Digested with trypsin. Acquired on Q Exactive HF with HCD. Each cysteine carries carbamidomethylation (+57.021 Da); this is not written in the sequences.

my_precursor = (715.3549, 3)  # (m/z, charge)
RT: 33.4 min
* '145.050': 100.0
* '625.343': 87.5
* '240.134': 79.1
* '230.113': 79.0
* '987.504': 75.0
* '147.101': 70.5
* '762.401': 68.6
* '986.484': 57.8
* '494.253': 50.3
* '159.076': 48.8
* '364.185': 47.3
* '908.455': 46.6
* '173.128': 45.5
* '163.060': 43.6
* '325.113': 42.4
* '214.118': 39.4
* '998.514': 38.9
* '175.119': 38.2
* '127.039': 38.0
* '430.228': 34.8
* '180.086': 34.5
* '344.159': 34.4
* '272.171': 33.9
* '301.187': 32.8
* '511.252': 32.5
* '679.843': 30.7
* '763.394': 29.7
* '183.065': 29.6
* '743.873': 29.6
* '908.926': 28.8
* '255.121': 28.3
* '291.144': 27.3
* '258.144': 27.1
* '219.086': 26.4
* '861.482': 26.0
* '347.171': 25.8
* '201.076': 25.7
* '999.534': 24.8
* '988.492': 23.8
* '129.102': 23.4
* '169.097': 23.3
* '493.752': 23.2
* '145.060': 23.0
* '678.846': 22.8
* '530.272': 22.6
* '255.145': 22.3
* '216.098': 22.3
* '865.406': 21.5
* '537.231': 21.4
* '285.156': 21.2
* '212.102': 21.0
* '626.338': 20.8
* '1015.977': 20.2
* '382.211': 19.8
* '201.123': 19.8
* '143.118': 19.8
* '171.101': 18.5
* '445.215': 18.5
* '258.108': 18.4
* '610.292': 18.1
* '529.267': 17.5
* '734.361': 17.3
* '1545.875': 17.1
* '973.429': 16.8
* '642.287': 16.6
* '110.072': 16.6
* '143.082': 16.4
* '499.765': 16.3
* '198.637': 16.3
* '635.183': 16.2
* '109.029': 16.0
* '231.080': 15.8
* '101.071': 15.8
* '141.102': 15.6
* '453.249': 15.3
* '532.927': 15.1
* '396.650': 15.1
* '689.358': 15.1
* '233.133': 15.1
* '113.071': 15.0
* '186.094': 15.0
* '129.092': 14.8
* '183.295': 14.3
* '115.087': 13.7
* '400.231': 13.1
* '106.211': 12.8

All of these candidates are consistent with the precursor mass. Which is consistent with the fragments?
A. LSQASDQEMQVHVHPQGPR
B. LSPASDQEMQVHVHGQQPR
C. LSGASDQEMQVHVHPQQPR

Choice C, LSGASDQEMQVHVHPQQPR.

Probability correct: 90%
Fragment matches:
  175.119 y1+ +R
  272.171 y2+ +P
  400.231 y3+ +Q
  625.343 y5+ +PQ
  762.401 y6+ +H
  861.482 y7+ +V
  998.514 y8+ +H
  499.765 y8++
  678.846 y11++ +MQV
  1015.977 y18++
  201.123 b2+ +LS
  258.144 b3+ +G
  642.287 b12++
  255.145 y2-NH3+
  734.361 y12-H2O++
  240.134 b3-H2O+
  173.128 a2+
  216.098 int SGA
  101.071 imm(Q)
  110.072 imm(H)